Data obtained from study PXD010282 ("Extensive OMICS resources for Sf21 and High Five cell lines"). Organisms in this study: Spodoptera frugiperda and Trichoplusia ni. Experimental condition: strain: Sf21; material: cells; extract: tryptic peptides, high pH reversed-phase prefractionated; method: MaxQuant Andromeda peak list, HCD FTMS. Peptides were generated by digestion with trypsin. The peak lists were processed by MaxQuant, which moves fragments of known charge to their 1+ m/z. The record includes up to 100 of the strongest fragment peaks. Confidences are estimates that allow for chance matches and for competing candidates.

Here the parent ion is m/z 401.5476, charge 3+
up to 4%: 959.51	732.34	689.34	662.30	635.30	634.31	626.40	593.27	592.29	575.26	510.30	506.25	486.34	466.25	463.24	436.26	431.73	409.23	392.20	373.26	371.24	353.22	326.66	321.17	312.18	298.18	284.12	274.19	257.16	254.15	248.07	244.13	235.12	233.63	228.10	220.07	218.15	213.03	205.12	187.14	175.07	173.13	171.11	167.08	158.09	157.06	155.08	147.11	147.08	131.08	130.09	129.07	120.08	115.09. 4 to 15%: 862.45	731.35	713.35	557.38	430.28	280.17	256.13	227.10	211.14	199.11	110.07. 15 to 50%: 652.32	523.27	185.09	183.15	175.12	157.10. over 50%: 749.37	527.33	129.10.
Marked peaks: 175.12 -> y1 +R, 312.18 -> y2 +H, 409.23 -> y3 +P, 205.12 -> y3(2+), 466.25 -> y4 +G, 233.63 -> y4(2+), 523.27 -> y5 +G, 652.32 -> y6 +E, 326.66 -> y6(2+), 749.37 -> y7 +P, 862.45 -> y8 +L, 431.73 -> y8(2+), 959.51 -> y9 +P, 157.10 -> b2 +GV, 244.13 -> b3 +S, 158.09 -> y1-NH3, 392.20 -> y3-NH3, 506.25 -> y5-NH3, 634.31 -> y6-H2O, 731.35 -> y7-H2O, 732.34 -> y7-NH3, 436.26 -> b5-H2O, 129.10 -> a2, 155.08 -> int GP, 167.08 -> int SP-H2O, 183.15 -> int PL-CO, 185.09 -> int SP, 199.11 -> int PE-CO, 211.14 -> int PL, 227.10 -> int PE, 235.12 -> int PH, 280.17 -> int SPL-H2O, 284.12 -> int PEG, 298.18 -> int SPL, 575.26 -> int PEGGPH, 110.07 -> imm. H
What it could be:
1. GVSPLPEGGPHR (very high)
Modified residues: none; Formula: C52H83N17O16; Intensity explained: 75%; Backbone bonds with an ion: 10 of 11; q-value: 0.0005; Order not fixed by the main ion series: G1-V2